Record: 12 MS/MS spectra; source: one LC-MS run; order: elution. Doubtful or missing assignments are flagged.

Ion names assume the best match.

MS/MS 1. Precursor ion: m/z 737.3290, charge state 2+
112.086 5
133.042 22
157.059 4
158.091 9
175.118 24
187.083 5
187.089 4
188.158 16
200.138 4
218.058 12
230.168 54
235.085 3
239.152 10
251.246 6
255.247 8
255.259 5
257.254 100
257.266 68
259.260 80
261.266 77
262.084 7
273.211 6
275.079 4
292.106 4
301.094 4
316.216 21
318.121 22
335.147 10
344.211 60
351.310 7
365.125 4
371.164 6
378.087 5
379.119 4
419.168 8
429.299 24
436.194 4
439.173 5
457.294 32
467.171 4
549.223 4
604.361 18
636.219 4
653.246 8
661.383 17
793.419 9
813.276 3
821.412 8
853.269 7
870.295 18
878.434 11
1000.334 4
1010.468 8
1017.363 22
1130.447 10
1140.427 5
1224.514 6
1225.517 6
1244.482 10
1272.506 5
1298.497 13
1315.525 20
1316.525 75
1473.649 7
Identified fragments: y1 +R (175.12), y2 +C[Carbamidomethyl] (335.15), y3 +T (436.19), y5 +GC[Carbamidomethyl] (653.25), y6 +C[Carbamidomethyl] (813.28), y7 +G (870.30), y8 +F (1017.36), y9 +I (1130.45), b1 +[TMT6plex]-N (344.21), b2 +I (457.29), b3 +F (604.36), b4 +G (661.38), b5 +C[Carbamidomethyl] (821.41), b6 +G (878.43), y1-NH3 (158.09), y2-NH3 (318.12), y3-NH3 (419.17), y5-NH3 (636.22), y7-NH3 (853.27), y8-NH3 (1000.33), a1 (316.22), a2 (429.30), a5 (793.42), p (1473.65), internal-GC[Carbamidomethyl]G (275.08), internal-FGC[Carbamidomethyl] (365.13), internal-C[Carbamidomethyl]GC[Carbamidomethyl] (378.09), R-NH3 immonium (112.09), C(cam) immonium (133.04), tag ion (230.17)
Proposed sequence: [TMT6plex]-NIFGC[Carbamidomethyl]GC[Carbamidomethyl]TC[Carbamidomethyl]R (near certain)
Mods: a TMT 6/10/11-plex tag on the N-terminus, carbamidomethylation on C5, carbamidomethylation on C7 and carbamidomethylation on C9
Matched intensity: 43%
Neutral mass: 1472.643 Da
Specificity: one end was not made by the enzyme
Residues whose order the peaks leave open: none

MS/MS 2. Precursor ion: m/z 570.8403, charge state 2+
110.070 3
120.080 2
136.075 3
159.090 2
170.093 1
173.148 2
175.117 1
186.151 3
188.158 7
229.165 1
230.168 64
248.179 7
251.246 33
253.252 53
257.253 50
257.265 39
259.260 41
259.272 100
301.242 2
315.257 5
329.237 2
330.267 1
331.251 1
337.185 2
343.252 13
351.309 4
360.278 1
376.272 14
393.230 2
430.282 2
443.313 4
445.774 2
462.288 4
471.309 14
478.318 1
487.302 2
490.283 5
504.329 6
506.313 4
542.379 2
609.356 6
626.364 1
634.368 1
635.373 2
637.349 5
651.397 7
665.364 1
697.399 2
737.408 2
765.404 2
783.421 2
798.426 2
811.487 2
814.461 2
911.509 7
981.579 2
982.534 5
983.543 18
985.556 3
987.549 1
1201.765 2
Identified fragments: none made
Proposed sequence: none found
Neutral mass: 1139.666 Da

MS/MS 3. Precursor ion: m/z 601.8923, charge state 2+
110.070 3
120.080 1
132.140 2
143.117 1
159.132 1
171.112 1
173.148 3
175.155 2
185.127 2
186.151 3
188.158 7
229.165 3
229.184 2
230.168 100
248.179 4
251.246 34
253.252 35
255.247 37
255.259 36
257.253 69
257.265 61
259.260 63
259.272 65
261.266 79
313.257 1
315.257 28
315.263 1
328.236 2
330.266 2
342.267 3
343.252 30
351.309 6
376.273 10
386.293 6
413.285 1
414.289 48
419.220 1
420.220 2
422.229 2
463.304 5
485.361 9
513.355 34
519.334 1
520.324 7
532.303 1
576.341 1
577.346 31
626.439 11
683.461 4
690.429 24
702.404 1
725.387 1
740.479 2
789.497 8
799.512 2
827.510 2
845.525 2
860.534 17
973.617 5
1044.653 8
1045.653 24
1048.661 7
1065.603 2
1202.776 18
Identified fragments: y1 +K[TMT6plex] (376.27), y2 +S (463.30), y3 +G (520.32), y4 +G (577.35), y5 +I (690.43), y6 +V (789.50), y7 +A (860.53), b1 +[TMT6plex]-I (343.25), b2 +A (414.29), b3 +V (513.36), b4 +I (626.44), b5 +G (683.46), b6 +G (740.48), b7 +S (827.51), a1 (315.26), a2 (386.29), a3 (485.36), a7 (799.51), p (1202.78), tag ion (230.17)
Proposed sequence: [TMT6plex]-IAVIGGSK[TMT6plex] (near certain)
Mods: a TMT 6/10/11-plex tag on the N-terminus and a TMT 6/10/11-plex tag on K8
Matched intensity: 40%
From protein: ATP-dependent (S)-NAD(P)H-hydrate dehydratase (MGAL_10B024099, A0A8B6GZX8)
Position in protein: 62-69
Species: Mytilus galloprovincialis
Neutral mass: 1201.770 Da
Residues whose order the peaks leave open: none

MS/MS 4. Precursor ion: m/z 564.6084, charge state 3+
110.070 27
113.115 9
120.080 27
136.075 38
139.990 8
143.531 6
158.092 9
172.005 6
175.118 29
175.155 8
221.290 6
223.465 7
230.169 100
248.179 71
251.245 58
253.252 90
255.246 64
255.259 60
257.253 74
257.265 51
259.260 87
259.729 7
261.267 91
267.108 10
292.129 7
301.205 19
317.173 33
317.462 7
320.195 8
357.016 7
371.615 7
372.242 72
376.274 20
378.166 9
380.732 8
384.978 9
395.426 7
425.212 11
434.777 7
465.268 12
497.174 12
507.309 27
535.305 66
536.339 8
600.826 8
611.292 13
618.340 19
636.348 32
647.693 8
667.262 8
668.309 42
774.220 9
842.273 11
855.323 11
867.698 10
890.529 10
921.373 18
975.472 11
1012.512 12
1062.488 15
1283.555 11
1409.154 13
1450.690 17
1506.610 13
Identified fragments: y1 +R (175.12), y3 +YS (425.21), y4 +W (611.29), y5 +G (668.31), b1 +[TMT6plex]-A (301.21), b2 +A (372.24), b3 +Y (535.31), b4 +T (636.35), y1-NH3 (158.09), b4-H2O (618.34), a3 (507.31), Y immonium (136.08), tag ion (230.17)
Proposed sequence: [TMT6plex]-AAYTVSSN[Deamidated]GWYSR (very likely)
Mods: a TMT 6/10/11-plex tag on the N-terminus and deamidation on N8
Matched intensity: 30%
From protein: Vitellogenin domain-containing protein (MGAL_10B076141, A0A8B6HLJ4)
Position in protein: 177-189
Species: Mytilus galloprovincialis
Neutral mass: 1690.803 Da
Residues whose order the peaks leave open: V5-N8, Y11-S12

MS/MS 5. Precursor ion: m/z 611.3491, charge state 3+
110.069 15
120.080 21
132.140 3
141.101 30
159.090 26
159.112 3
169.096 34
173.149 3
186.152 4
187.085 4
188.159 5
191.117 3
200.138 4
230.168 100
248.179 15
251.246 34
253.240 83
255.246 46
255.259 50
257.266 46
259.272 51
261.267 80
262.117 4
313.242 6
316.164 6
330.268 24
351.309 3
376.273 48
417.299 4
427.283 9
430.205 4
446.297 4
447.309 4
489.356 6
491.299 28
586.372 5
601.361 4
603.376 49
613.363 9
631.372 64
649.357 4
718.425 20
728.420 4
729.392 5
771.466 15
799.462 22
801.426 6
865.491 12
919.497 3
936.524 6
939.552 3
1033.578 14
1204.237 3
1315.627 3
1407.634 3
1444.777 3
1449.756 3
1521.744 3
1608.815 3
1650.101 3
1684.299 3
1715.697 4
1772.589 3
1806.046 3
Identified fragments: y1 +K[TMT6plex] (376.27), y2 +D (491.30), y4 +NL (718.43), y5 +F (865.49), y6 +A (936.52), y7 +P (1033.58), b3 +K[TMT6plex]SW (631.37), b4 +P (728.42), b5 +A (799.46), y3-H2O (586.37), y6-NH3 (919.50), b2-H2O (427.28), b3-H2O (613.36), a1 (330.27), a2 (417.30), a3 (603.38), a5 (771.47), internal-PAF (316.16), internal-PAFN (430.21), F immonium (120.08), W immonium (159.09), tag ion (230.17)
Proposed sequence: K[TMT6plex]SWPAPAFNLDK[TMT6plex] (likely) / [TMT6plex]-KSWPAPAFNLDK[TMT6plex] (long shot)
Too few site-determining ions to place the modification firmly.
From protein: Acyl-coenzyme A oxidase (MGAL_10B014494, A0A8B6F498)
Position in protein: 52-63
Species: Mytilus galloprovincialis
Neutral mass: 1831.025 Da

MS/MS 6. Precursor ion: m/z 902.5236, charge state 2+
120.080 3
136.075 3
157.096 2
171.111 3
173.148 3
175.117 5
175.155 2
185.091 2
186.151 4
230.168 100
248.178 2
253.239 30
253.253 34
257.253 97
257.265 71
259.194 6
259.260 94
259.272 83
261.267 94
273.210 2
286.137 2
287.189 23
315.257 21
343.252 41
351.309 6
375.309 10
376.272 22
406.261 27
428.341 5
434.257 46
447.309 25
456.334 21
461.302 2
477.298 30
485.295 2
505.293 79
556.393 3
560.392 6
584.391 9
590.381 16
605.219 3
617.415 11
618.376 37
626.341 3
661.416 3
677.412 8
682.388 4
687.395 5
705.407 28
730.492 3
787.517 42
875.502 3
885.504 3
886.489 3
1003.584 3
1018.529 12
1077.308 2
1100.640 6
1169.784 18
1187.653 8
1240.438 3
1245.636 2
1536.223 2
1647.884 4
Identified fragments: y1 +K[TMT6plex] (376.27), y2 +A (447.31), y3 +I (560.39), y4 +G (617.42), y5 +L (730.49), y6 +G (787.52), b1 +[TMT6plex]-G (287.19), b2 +F (434.26), b3 +A (505.29), b4 +I (618.38), b5 +S (705.41), b10 (1187.65), b5-H2O (687.40), b7-H2O (885.50), a1 (259.19), a2 (406.26), a3 (477.30), a4 (590.38), a5 (677.41), internal-SPT (286.14), F immonium (120.08), tag ion (230.17)
Proposed sequence: [TMT6plex]-GFAISPTNGLGIAK[TMT6plex] (very likely)
Mods: a TMT 6/10/11-plex tag on the N-terminus and a TMT 6/10/11-plex tag on K14
Matched intensity: 42%
From protein: CD109 antigen (MGAL_10B063223, A0A8B6BTN2)
Position in protein: 282-295
Species: Mytilus galloprovincialis
Neutral mass: 1803.033 Da
Residues whose order the peaks leave open: P6-N8

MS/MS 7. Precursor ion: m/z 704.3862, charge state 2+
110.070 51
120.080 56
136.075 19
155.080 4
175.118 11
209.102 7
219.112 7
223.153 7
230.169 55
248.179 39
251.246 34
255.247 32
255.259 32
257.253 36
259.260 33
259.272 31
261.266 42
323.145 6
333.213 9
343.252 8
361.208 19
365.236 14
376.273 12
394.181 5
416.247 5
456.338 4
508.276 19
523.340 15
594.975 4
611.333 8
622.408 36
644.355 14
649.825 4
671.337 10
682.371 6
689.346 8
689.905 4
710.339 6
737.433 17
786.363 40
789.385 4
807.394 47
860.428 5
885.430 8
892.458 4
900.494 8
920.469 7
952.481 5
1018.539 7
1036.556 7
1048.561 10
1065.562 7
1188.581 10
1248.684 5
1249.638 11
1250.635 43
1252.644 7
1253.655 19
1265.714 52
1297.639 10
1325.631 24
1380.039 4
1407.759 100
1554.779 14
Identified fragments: y1 +K[TMT6plex] (376.27), y2 +F (523.34), y3 +V (622.41), y4 +N[Deamidated] (737.43), y5 +Y (900.49), b1 +[TMT6plex]-M (361.21), b2 +F (508.28), b3 +Y (671.34), b4 +N[Deamidated] (786.36), b5 +V (885.43), a1 (333.21), p (1407.76), F immonium (120.08), Y immonium (136.08), tag ion (230.17)
Proposed sequence: [TMT6plex]-MFYN[Deamidated]VFK[TMT6plex] (near certain)
Mods: a TMT 6/10/11-plex tag on the N-terminus, deamidation on N4 and a TMT 6/10/11-plex tag on K7
Matched intensity: 36%
Neutral mass: 1406.758 Da
Residues whose order the peaks leave open: none

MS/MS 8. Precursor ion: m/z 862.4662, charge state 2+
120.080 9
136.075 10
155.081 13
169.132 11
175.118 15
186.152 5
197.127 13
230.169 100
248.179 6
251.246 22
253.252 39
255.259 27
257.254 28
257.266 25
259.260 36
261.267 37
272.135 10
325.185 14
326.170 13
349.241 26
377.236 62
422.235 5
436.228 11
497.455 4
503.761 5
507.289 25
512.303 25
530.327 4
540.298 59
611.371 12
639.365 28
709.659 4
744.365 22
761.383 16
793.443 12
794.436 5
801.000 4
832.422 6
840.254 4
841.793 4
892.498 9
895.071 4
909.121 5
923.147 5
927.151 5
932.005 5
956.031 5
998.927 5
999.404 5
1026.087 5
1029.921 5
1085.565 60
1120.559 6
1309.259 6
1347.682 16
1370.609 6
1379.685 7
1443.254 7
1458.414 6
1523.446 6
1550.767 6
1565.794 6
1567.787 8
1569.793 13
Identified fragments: y1 +R (175.12), y3 +FN (436.23), y6 +PVE (761.38), y7 +A (832.42), y10 +PGV (1085.57), y12 +YV (1347.68), b1 +[TMT6plex]-F (377.24), b2 +Y (540.30), b3 +V (639.37), b5 +PG (793.44), b6 +V (892.50), y2-NH3 (272.14), y6-NH3 (744.37), a1 (349.24), a2 (512.30), a3 (611.37), internal-PG (155.08), internal-VP-CO (169.13), internal-VP (197.13), internal-PGVA (325.19), internal-PVE (326.17), internal-PGVAP (422.24), F immonium (120.08), Y immonium (136.08), tag ion (230.17)
Proposed sequence: [TMT6plex]-FYVPGVAPVEFNR (near certain)
Mods: a TMT 6/10/11-plex tag on the N-terminus
Matched intensity: 58%
From protein: Transmembrane 9 superfamily member (MGAL_10B019171, A0A8B6BSY8)
Position in protein: 22-34
Species: Mytilus galloprovincialis
Neutral mass: 1722.918 Da
Specificity: one end was not made by the enzyme
Residues whose order the peaks leave open: P4-G5, P8-E10, F11-N12

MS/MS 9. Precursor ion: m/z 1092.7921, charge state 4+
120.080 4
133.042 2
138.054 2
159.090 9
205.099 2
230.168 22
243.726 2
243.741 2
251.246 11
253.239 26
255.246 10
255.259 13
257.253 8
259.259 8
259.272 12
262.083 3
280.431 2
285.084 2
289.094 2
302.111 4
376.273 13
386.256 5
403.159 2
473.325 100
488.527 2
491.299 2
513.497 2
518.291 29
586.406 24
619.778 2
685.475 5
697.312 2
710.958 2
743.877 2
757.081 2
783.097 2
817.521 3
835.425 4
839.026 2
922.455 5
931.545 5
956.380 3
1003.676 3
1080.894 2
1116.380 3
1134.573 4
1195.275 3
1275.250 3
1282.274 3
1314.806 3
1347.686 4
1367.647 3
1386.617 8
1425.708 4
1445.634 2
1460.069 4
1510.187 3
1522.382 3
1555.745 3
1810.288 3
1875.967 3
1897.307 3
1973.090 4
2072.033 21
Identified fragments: y1 +K[TMT6plex] (376.27), y2 +P (473.33), y3 +I (586.41), y4 +V (685.48), y6 +DM (931.55), b2 +C[Carbamidomethyl]K[TMT6plex] (518.29), b5 +PGY (835.43), b6 +S (922.46), b14 (2072.03), b16++ +PV (1134.57), a1 (133.04), internal-TC[Carbamidomethyl] (262.08), internal-C[Carbamidomethyl]Q (289.09), internal-WD (302.11), internal-TWD (403.16), F immonium (120.08), W immonium (159.09), tag ion (230.17)
Proposed sequence: C[Carbamidomethyl]K[TMT6plex]PGYSFNSDSIK[TMT6plex]EPVTMTC[Carbamidomethyl]QFGGTWDMVIPK[TMT6plex] (very likely)
Mods: carbamidomethylation on C1, a TMT 6/10/11-plex tag on K2, a TMT 6/10/11-plex tag on K13, carbamidomethylation on C20 and a TMT 6/10/11-plex tag on K32
Matched intensity: 57%
From protein: CSMD (MGAL_10B076815, A0A8B6GEX6)
Position in protein: 557-588
Species: Mytilus galloprovincialis
Neutral mass: 4367.139 Da
Residues whose order the peaks leave open: C1-K2, P3-Y5, F7-E14, P15-V16, T17-W26, D27-M28

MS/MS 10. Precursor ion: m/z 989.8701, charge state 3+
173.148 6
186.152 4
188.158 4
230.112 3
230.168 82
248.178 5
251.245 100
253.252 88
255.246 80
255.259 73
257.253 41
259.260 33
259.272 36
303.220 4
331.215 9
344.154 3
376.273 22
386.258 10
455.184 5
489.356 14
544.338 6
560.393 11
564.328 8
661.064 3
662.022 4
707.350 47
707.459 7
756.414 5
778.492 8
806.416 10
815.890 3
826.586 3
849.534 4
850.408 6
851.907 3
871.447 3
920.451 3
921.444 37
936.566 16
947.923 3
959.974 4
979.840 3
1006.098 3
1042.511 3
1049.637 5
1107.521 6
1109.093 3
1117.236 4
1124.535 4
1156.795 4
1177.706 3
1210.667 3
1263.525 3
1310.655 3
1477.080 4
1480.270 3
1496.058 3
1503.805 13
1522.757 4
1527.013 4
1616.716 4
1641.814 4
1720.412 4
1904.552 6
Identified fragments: y1 +K[TMT6plex] (376.27), y2 +L (489.36), y3 +A (560.39), y4 +F (707.46), y5 +A (778.49), y6 +A (849.53), y7 +S (936.57), y8 +I (1049.64), y9 +Q (1177.71), b1 +[TMT6plex]-T (331.22), b4 +NFD (707.35), b5 +V (806.42), b6 +N[Deamidated] (921.44), b7 +W (1107.52), b12++ (959.97), a1 (303.22), a3 (564.33), internal-SAA (230.11), internal-PDNQ (455.18), internal-N[Deamidated]WK[TMT6plex]P (756.41), tag ion (230.17)
Proposed sequence: [TMT6plex]-TNFDVN[Deamidated]WK[TMT6plex]PDNQISAAFALK[TMT6plex] (near certain)
Mods: a TMT 6/10/11-plex tag on the N-terminus, deamidation on N6, a TMT 6/10/11-plex tag on K8 and a TMT 6/10/11-plex tag on K20
Matched intensity: 34%
From protein: Uncharacterized protein (MGAL_10B061816, A0A8B6HNF3)
Position in protein: 12-31
Species: Mytilus galloprovincialis
Neutral mass: 2966.588 Da
Residues whose order the peaks leave open: N2-D4, K8-N11

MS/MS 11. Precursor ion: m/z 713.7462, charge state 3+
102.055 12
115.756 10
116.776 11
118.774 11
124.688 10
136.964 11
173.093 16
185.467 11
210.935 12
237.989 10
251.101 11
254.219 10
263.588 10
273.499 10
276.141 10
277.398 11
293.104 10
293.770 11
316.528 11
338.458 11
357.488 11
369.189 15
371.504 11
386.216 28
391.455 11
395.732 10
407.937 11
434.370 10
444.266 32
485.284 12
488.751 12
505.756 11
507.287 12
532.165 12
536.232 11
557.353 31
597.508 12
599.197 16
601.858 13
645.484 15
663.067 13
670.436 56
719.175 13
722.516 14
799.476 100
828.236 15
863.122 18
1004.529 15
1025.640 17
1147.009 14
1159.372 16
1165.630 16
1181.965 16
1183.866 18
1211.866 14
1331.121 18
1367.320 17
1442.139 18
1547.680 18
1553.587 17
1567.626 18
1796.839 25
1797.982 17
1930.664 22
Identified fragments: y3 +PNR (386.22), y4 +V (485.28), b2 +[TMT6plex]-VD (444.27), b3 +L (557.35), b4 +L (670.44), b5 +E (799.48), b7 +IL (1025.64), y3-NH3 (369.19), E immonium (102.06)
Proposed sequence: [TMT6plex]-VDLLEILTNTALEVPNR (very likely)
Mods: a TMT 6/10/11-plex tag on the N-terminus
Matched intensity: 29%
Neutral mass: 2138.217 Da
Residues whose order the peaks leave open: V1-D2, T8-E13, P15-R17

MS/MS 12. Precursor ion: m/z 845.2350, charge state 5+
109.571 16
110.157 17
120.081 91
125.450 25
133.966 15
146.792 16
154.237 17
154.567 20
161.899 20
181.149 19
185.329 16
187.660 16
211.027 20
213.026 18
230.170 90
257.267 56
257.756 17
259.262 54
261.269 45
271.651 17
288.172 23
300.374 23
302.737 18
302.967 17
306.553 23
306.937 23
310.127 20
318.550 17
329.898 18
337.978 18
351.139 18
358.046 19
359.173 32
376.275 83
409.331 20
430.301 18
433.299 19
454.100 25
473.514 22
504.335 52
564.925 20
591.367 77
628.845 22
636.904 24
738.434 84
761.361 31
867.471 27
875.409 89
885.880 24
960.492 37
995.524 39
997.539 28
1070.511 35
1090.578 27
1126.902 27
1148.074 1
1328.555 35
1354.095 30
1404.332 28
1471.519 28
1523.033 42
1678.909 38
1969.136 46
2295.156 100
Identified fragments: y1 +K[TMT6plex] (376.28), y2 +Q (504.34), y3 +S (591.37), y4 +F (738.43), y5 +E (867.47), y6 +Q (995.52), b5 (761.36), b6 +N (875.41), b13++ (960.49), b15++ +FL (1090.58), b16 +D (2295.16), b16++ (1148.07), internal-PFN (359.17), F immonium (120.08), tag ion (230.17)
Proposed sequence: [TMT6plex]-QSSDNNIESK[TMT6plex]PFNFLDLFMNLANEQEFSQK[TMT6plex] (very likely)
Mods: a TMT 6/10/11-plex tag on the N-terminus, a TMT 6/10/11-plex tag on K10 and a TMT 6/10/11-plex tag on K30
Matched intensity: 42%
From protein: Vitellogenin domain-containing protein (MGAL_10B068583, A0A8B6DJL7)
Position in protein: 630-659
Species: Mytilus galloprovincialis
Neutral mass: 4221.139 Da
Residues whose order the peaks leave open: Q1-N5, I7-N13, F14-L15, L17-E24

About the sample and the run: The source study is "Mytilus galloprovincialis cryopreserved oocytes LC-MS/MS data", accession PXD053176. Species of origin: Mytilus galloprovincialis. The sample was digested using trypsin. What were the spectra measured on? LTQ Orbitrap Elite.